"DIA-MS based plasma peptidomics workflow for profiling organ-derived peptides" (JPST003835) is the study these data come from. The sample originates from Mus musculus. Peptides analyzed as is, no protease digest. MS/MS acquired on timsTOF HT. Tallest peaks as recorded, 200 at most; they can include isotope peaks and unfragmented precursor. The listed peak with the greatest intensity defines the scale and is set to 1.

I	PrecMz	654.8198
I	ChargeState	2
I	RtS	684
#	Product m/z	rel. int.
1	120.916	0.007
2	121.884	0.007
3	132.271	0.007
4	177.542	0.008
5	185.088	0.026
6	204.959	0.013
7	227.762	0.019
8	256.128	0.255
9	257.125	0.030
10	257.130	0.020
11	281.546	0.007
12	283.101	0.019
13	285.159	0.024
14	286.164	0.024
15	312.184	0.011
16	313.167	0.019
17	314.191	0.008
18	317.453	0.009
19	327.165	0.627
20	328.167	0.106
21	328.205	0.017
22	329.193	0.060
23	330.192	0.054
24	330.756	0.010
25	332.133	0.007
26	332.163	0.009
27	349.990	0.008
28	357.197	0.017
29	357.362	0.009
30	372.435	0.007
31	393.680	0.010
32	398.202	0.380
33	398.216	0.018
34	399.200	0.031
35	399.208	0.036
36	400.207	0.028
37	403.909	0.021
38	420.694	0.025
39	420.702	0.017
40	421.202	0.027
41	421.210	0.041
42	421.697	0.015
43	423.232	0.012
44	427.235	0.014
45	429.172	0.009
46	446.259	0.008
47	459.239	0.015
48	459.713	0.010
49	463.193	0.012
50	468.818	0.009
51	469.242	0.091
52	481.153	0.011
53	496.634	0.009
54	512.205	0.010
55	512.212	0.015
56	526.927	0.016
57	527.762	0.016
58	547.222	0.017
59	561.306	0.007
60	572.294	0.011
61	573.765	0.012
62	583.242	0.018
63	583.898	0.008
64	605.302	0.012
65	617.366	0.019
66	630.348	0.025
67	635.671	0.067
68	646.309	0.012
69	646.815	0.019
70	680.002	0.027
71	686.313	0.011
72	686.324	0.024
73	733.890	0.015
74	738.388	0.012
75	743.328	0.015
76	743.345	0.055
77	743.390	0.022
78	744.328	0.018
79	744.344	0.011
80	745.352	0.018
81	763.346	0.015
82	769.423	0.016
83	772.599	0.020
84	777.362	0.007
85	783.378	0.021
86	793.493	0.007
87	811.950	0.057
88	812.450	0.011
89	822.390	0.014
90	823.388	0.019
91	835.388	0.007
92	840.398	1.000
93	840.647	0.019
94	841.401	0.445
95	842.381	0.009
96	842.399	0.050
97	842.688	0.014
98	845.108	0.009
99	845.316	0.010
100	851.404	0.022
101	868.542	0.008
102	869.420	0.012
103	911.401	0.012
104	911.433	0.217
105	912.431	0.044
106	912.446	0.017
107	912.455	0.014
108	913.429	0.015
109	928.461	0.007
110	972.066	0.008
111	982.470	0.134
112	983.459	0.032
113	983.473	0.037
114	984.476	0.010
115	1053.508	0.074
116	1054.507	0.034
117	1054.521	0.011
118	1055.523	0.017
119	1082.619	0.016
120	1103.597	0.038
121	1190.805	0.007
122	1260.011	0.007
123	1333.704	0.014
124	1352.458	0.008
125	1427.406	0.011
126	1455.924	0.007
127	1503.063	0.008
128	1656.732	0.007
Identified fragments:
mz,ion
840.398,y10
327.165,b4
841.401,y10 M+1
398.202,b5
256.128,b3
911.433,y11
982.470,y12
328.167,b4 M+1
469.242,b6
1053.508,y13
329.193,y3
743.345,y9
842.399,y10 M+2
912.431,y11 M+1
983.473,y12 M+1
399.208,b5 M+1
1054.507,y13 M+1
686.324,y8
851.404,b12
257.130,b3 M+1
646.815,precursor-NH3 2+ M+1
420.702,y10 2+
913.429,y11 M+2
822.390,y10-H2O
646.309,precursor-NH3 2+
605.302,b8-H2O
744.344,y9 M+1
1054.521,y13 M+1
984.476,y12 M+2
Top candidate: (ac)-AAAAAAPGGGGGEPRG (near certain)
Modifications: acetylation on the N-terminus
Calculated mass: 1307.6218 Da
Error: +2.5 ppm
Explained intensity: 71%
Backbone bonds with an ion: 8 of 15
Protein match: Mitogen-activated protein kinase 3 (Mapk3, Q63844)
Organism: Mus musculus
Measured neutral mass: 1307.625 Da